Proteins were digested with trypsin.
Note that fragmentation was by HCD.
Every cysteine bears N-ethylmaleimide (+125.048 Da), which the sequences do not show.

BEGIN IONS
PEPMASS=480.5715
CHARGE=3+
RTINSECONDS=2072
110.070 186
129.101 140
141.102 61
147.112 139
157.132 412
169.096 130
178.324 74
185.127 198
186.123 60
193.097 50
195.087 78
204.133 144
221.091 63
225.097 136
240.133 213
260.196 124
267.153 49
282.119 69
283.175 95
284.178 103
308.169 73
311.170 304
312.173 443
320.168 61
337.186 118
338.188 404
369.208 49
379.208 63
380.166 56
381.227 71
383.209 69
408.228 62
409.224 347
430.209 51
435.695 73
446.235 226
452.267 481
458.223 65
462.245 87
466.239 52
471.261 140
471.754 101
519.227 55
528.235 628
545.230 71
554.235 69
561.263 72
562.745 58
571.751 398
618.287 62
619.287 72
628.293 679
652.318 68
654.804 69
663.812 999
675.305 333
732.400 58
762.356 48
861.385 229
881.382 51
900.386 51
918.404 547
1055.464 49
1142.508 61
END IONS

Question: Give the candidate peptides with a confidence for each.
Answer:
1) LAISHGWGGDGGQGK (almost certain, 99%)

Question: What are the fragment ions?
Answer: 110.070 -> immonium H | 129.101 -> y1-H2O | 147.112 -> y1 | 157.132 -> a2 | 185.127 -> b2 | 186.123 -> y2-H2O | 195.087 -> internal HG | 204.133 -> y2 | 225.097 -> internal SH | 282.119 -> internal SHG | 383.209 -> b7++ | 446.235 -> y5 | 519.227 -> y11-H2O++ | 528.235 -> y11++ | 561.263 -> y6 | 562.745 -> y12-H2O++ | 571.751 -> y12++ | 618.287 -> y7 | 619.287 -> y13-H2O++ | 628.293 -> y13++ | 654.804 -> y14-H2O++ | 663.812 -> y14++ | 675.305 -> y8 | 861.385 -> y9 | 900.386 -> y10-H2O | 918.404 -> y10 | 1055.464 -> y11

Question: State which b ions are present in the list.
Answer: b2 and b7.

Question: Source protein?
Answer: BY PROTMAP: gi|342320602|gb|EGU12541.1| Proteophosphoglycan 5 [Rhodotorula glutinis ATCC 204091] (FGENESH: predicted gene_1.31, A0A0K3C6S8, Rhodotorula toruloides), residues 1809 to 1823 (shared; other genes: 3).